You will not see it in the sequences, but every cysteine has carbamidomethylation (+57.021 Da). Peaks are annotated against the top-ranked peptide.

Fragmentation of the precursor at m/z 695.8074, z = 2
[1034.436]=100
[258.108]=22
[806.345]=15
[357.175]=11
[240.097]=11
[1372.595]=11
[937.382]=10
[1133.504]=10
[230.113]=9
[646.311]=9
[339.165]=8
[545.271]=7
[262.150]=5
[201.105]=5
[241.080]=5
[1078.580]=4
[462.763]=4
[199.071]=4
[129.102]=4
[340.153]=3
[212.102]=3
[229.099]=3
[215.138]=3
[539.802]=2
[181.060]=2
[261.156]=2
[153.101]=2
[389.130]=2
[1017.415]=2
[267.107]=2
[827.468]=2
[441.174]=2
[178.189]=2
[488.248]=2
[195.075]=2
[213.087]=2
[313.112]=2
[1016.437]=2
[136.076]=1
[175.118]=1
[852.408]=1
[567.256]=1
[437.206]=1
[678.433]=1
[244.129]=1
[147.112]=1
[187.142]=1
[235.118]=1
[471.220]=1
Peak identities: y1 = 175.118, y2 = 262.150, y4 = 488.248, y5 = 545.271, y6 = 646.311, y7 = 806.345, y8 = 937.382, y9 = 1034.436, y10 = 1133.504, y10^2 = 567.256, b2 = 258.108, b3 = 357.175, y4-NH3 = 471.220, y9-H2O = 1016.437, y9-NH3 = 1017.415, b2-H2O = 240.097, b2-NH3 = 241.080, b3-H2O = 339.165, b3-NH3 = 340.153, b4-NH3 = 437.206, a2 = 230.113, PM-CO internal = 201.105, PM internal = 229.099, PMC internal = 389.130
Possible peptides:
* QEVPMCTGPESR (prob. 99%)
Modified residues: only the fixed ones
Elemental formula: C55H91N17O21S2
Share of listed intensity explained: 80%
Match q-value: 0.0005
Neutral mass: 1389.600 Da

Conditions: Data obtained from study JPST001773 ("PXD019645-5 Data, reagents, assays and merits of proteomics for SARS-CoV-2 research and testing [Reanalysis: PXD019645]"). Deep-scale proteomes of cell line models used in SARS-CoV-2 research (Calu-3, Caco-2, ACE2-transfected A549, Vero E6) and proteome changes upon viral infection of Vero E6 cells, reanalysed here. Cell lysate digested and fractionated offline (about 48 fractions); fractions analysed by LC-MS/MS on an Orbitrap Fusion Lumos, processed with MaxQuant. Digestion of the proteins employed trypsin. Mass spectrometer: Orbitrap Fusion Lumos.